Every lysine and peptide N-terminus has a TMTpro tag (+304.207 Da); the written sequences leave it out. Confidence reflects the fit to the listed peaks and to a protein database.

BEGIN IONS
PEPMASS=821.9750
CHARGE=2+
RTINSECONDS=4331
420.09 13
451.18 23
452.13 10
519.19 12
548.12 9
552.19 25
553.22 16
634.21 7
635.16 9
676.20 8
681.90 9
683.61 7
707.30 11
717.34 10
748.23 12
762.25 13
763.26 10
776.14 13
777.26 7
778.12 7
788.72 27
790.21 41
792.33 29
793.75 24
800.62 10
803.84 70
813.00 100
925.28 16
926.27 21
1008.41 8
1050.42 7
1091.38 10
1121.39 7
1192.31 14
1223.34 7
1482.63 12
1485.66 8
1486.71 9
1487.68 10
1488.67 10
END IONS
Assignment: NEQFINAAK
Conf.: near certain, 98%
Cleavages seen: 6 of 8
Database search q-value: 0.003
Residues whose order the peaks leave open: N1-E2, F4-I5
Annotation:
* 451.18 = y1
* 452.13 = y1 M+1
* 548.12 = b2
* 676.20 = b3
* 707.30 = y4
* 813.00 = p-H2O^2
* 1050.42 = b6
* 1121.39 = b7
* 1192.31 = b8

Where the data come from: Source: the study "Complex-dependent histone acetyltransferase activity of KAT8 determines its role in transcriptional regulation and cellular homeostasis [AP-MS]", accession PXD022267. Species: Homo sapiens. The sample: strain: THP-1; material: cells, anti-FLAG immunoprecipitate; treatment: anti-FLAG pull-down; mixed bait: parental, FLAG-KANSL2, FLAG-KANSL3, FLAG-KAT8. The digest was prepared with trypsin. Fragment spectra were generated by CID and measured on Orbitrap Fusion Lumos. Expect fragment mass errors of up to 0.5 m/z.